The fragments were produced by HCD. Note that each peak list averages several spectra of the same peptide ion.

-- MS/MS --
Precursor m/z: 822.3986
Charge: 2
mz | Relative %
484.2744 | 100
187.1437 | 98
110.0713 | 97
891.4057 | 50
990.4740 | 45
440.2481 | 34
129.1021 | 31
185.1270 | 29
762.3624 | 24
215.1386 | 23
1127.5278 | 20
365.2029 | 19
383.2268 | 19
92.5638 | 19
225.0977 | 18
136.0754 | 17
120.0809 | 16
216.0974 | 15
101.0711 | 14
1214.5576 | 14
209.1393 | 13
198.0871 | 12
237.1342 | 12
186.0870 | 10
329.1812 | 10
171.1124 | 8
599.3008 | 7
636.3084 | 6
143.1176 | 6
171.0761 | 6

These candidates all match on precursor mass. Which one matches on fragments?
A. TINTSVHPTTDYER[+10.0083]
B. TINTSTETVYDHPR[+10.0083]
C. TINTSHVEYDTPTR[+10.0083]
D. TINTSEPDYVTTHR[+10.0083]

The peptide is TINTSHVEYDTPTR[+10.0083] (C).

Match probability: 0.99
Interpreted peaks:
- 185.1270: y1 +R[+10.0083]
- 383.2268: y3 +PT
- 484.2744: y4 +T
- 599.3008: y5 +D
- 762.3624: y6 +Y
- 891.4057: y7 +E
- 990.4740: y8 +V
- 1127.5278: y9 +H
- 1214.5576: y10 +S
- 215.1386: b2 +TI
- 329.1812: b3 +N
- 636.3084: b6-H2O
- 187.1437: a2
- 198.0871: int NT-H2O
- 209.1393: int HV-CO
- 216.0974: int NT
- 225.0977: int SH
- 237.1342: int HV
- 110.0713: imm(H)
- 136.0754: imm(Y)